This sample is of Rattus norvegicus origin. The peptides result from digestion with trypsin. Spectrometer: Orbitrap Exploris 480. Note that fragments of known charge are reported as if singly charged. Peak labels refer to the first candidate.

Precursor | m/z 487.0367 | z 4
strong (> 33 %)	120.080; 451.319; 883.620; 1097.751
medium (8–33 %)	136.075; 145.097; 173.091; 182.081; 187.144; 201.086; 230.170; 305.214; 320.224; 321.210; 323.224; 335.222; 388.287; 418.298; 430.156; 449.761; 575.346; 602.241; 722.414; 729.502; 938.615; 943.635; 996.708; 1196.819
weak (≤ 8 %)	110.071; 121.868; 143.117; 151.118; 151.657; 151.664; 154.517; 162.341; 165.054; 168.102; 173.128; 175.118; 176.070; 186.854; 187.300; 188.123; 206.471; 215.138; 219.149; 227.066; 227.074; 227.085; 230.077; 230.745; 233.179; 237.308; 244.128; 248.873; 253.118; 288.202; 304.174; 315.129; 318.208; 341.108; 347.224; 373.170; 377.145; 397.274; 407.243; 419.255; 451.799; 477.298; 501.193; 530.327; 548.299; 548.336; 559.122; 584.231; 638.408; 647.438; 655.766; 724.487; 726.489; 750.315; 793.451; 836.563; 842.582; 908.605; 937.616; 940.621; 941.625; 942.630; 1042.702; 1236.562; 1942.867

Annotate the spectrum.
120.080 imm(F)
145.097 a2
173.091 b2
187.144 int(TL-CO)
201.086 int(AE)
215.138 int(TL)
230.077 int(ND)
244.128 b3
305.214 tag ion
315.129 int(AEN)
373.170 b4
377.145 int(NDF)
430.156 int(AEND)
451.319 y1
584.231 b6-H2O
602.241 b6
647.438 int(TLK[TMTpro])
883.620 y2
996.708 y3
1097.751 y4
1196.819 y5

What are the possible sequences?
- TAAENDFVTLK[TMTpro]K[TMTpro]: 0.99